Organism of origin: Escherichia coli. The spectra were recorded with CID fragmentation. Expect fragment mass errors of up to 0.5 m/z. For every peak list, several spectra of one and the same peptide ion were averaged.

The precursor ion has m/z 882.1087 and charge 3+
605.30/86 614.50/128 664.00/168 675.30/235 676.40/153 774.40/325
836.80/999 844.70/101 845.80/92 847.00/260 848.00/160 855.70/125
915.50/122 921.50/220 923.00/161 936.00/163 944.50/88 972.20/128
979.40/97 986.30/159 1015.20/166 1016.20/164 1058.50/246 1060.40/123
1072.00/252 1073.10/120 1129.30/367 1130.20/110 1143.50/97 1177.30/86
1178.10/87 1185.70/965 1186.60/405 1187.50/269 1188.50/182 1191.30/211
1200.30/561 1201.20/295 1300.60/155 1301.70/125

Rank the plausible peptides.
  HHLDLAEGAEATVIEHFVSLNDAR, 99%

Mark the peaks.
- y6, 675.30
- y7, 774.40
- y8, 921.50
- y9, 1058.50
- y10, 1187.50
- y11, 1300.60
- y18++, 979.40
- y19++, 1015.20
- y20++, 1072.00
- y21++, 1129.30
- y22++, 1185.70
- y23+++, 836.80
- b9, 944.50
- b17++, 936.00
- b22++, 1200.30
- b12-H2O++, 614.50
- b13-H2O++, 664.00
- y10 13C, 1188.50
- y11 13C, 1301.70

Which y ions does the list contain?
y6, y7, y8, y9, y10, y11, y18, y19, y20, y21, y22 and y23.

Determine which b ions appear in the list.
b9, b17 and b22.

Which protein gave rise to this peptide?
Iron-sulfur cluster assembly protein SufD (sufD, P77689), residues 173 to 196.